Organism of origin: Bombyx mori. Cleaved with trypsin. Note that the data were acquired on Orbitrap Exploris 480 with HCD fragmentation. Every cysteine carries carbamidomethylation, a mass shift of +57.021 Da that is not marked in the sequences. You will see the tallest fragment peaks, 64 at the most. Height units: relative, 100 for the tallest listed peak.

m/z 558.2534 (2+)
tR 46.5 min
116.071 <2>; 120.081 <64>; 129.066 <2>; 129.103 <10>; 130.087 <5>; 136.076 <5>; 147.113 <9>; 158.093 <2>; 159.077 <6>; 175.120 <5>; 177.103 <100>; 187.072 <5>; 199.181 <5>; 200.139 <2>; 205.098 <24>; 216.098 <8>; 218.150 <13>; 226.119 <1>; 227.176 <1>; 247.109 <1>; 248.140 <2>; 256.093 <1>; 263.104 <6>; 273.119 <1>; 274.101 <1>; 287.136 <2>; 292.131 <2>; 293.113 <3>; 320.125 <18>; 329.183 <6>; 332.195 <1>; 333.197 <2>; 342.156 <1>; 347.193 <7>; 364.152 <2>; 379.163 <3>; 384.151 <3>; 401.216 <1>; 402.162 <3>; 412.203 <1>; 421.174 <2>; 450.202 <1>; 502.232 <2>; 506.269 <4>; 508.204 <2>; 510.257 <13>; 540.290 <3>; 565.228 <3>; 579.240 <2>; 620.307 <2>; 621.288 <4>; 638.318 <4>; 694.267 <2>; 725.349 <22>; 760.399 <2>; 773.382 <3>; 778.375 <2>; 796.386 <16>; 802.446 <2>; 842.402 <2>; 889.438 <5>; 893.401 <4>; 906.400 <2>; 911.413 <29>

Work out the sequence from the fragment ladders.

At charge 2+, a precursor m/z of 558.2534 gives a neutral mass of 1114.492 Da.

y ions in order from the C-terminus, measured from water plus a proton (19.018):
y1 147.113: +128.095 = K
y2 218.150: +71.037 = A
y3 347.193: +129.043 = E
y4 510.257: +163.064 = Y
y5 638.318: +128.061 = Q
y6 725.349: +87.031 = S
y7 796.386: +71.037 = A
y8 911.413: +115.027 = D
Gap between the last y ion and the whole peptide (MH+): 204.09 = possibly F + G (order not shown)

The b series goes from the N-terminus, and its starting value is a proton (1.007):
b2 205.098: +204.091 = possibly F + G (order not shown)
b3 320.125: +115.027 = D

From these steps alone: [gap 204.091]DASQYEAK.

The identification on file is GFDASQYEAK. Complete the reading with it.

204.091 Da is GF, whose residues add up to 204.090.
The whole peptide comes to 1114.493 Da, against 1114.492 measured.

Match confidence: 0.99
Explained peaks: 177.103 (a2), 120.081 (immonium F), 911.413 (y8), 205.098 (b2), 725.349 (y6), 320.125 (b3), 796.386 (y7), 218.150 (y2), 510.257 (y4), 129.103 (y1-H2O), 147.113 (y1), 216.098 (internal SQ), 347.193 (y3), 329.183 (y3-H2O), 159.077 (internal AS), 263.104 (internal FD), 187.072 (internal DA), 136.076 (immonium Y), 130.087 (y1-NH3), 638.318 (y5), 621.288 (y5-NH3), 893.401 (y8-H2O), 293.113 (internal YE), 379.163 (internal SQY), 402.162 (internal DASQ), 364.152 (internal YEA), 508.204 (internal SQYE), 200.139 (y2-H2O), 421.174 (internal QYE), 620.307 (y5-H2O), 287.136 (internal ASQ), 292.131 (a3), 778.375 (y7-H2O), 450.202 (internal ASQY)